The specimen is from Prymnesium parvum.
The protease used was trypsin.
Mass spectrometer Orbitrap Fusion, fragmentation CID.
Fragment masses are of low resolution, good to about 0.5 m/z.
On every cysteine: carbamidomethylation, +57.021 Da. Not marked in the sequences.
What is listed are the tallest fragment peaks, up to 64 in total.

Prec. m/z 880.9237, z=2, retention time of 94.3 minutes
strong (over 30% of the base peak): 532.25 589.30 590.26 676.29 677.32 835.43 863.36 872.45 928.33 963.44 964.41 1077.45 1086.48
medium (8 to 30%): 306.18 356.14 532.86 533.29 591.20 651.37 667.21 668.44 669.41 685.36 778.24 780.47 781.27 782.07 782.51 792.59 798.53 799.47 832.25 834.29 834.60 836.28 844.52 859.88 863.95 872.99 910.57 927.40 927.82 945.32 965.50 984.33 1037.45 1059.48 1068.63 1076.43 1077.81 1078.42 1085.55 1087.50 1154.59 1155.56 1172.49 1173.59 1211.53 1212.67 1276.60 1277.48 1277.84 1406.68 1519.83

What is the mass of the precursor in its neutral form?
The expression (m/z − 1.00728) × 2 evaluates to 1759.833 Da.

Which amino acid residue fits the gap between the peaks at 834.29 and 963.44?
They sit 129.15 apart, and that matches glutamate (E) (residue mass 129.04).

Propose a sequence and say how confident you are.
NQIESLIEGTSGPEMR (0.99)

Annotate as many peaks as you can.
306.18,y2
532.25,y4
589.30,y5
676.29,y6
834.29,y8
963.44,y9
1076.43,y10
1276.60,y12
356.14,b3
685.36,b6
798.53,b7
927.40,b8
1085.55,b10
1172.49,b11
1059.48,y10-17
780.47,b7-18
1154.59,b11-18
1155.56,b11-17
1211.53,b12-18
1212.67,b12-17